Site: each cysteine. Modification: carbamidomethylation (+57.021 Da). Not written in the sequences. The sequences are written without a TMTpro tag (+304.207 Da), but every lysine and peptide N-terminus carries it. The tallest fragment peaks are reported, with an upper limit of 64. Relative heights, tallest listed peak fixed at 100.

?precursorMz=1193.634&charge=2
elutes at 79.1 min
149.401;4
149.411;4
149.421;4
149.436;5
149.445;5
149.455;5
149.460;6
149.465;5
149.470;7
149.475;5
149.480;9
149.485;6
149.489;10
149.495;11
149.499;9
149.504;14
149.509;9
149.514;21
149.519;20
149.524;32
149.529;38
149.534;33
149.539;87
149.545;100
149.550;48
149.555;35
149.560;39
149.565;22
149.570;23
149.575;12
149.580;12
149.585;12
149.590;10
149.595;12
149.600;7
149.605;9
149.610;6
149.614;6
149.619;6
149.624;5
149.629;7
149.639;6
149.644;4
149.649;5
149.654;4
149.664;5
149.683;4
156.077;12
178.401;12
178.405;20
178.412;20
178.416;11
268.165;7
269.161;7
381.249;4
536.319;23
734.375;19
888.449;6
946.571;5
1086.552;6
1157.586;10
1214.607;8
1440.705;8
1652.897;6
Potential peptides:
- GGGGGGSPGPTAGPEPLSLPGILH	probable, 85%
Calculated monoisotopic mass: 2385.2613 Da
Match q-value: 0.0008
Protein: Striatin-4 (STRN4, Q9NRL3)
Position in protein: 47-70
Organism: Homo sapiens
Measured neutral mass: 2385.253 Da
Termini: one end was not made by the enzyme
Residues whose order the peaks leave open: G1-S7, P8-G9, P10-T11, P14-E15, P16-L19, P20-I22
Fragment annotation:
149.401;4 (?)
149.411;4 (?)
149.421;4 (?)
149.436;5 (?)
149.445;5 (?)
149.455;5 (?)
149.460;6 (?)
149.465;5 (?)
149.470;7 (?)
149.475;5 (?)
149.480;9 (?)
149.485;6 (?)
149.489;10 (?)
149.495;11 (?)
149.499;9 (?)
149.504;14 (?)
149.509;9 (?)
149.514;21 (?)
149.519;20 (?)
149.524;32 (?)
149.529;38 (?)
149.534;33 (?)
149.539;87 (?)
149.545;100 (?)
149.550;48 (?)
149.555;35 (?)
149.560;39 (?)
149.565;22 (?)
149.570;23 (?)
149.575;12 (?)
149.580;12 (?)
149.585;12 (?)
149.590;10 (?)
149.595;12 (?)
149.600;7 (?)
149.605;9 (?)
149.610;6 (?)
149.614;6 (?)
149.619;6 (?)
149.624;5 (?)
149.629;7 (?)
149.639;6 (?)
149.644;4 (?)
149.649;5 (?)
149.654;4 (?)
149.664;5 (?)
149.683;4 (?)
156.077;12 (y1)
178.401;12 (?)
178.405;20 (?)
178.412;20 (?)
178.416;11 (?)
268.165;7 (?)
269.161;7 (y2)
381.249;4 (?)
536.319;23 (y5)
734.375;19 (b7)
888.449;6 (b9)
946.571;5 (y9)
1086.552;6 (b11)
1157.586;10 (b12)
1214.607;8 (b13)
1440.705;8 (b15)
1652.897;6 (y17)

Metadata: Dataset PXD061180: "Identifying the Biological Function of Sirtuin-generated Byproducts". The sample comes from Homo sapiens. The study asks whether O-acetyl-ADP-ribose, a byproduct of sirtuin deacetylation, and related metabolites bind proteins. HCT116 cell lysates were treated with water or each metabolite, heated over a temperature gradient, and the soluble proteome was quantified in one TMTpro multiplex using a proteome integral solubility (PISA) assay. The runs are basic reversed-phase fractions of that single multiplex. The sample: strain: HCT116; material: cell lysate; extract: soluble fraction after 48-58 °C heat gradient; multiplexed treatments: water control, O-acetyl-ADP-ribose, ADP-ribose, nicotinamide, NAD, AMP (1 mM each). The digest was prepared with trypsin. Note that the data were acquired on Orbitrap Fusion Lumos with HCD fragmentation.